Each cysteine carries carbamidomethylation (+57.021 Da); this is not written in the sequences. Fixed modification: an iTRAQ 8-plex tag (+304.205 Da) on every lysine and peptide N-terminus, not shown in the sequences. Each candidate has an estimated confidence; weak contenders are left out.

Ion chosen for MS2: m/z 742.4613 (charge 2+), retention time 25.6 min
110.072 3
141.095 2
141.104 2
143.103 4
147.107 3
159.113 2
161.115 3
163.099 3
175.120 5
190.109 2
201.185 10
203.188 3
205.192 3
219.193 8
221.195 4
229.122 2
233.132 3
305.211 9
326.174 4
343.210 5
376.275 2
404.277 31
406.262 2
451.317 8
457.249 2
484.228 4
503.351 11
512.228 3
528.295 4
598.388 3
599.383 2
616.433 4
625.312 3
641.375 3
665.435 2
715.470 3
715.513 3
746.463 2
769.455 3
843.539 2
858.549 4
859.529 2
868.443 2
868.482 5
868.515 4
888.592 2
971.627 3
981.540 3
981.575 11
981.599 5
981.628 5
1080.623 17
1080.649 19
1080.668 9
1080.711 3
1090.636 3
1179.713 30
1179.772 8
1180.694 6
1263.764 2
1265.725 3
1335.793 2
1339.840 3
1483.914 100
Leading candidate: VVLVQIANPAR [0.99]
Modifications: only the fixed ones; Formula: C60[13C]7H118N19[15N]O17; Share of listed intensity explained: 26%; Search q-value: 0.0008; Residues the ladder does not order: P9-A10
Fragment assignments: 404.277 = b1+ | 1080.649 = y10+ | 503.351 = b2+ | 981.575 = y9+ | 305.211 = whole tag | 175.120 = y1+ | 343.210 = y3+ | 616.433 = b3+ | 868.515 = y8+ | 528.295 = y5+ | 641.375 = y6+ | 715.513 = b4+ | 457.249 = y4+

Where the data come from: Organism(s): Arachis hypogaea. Recorded for this sample: run type: fraction series; material: shell; extract: high-pH reversed-phase peptide fraction; itraq channels: mixed treatment conditions. The protease used was trypsin. Mass spectrometer: TripleTOF 5600.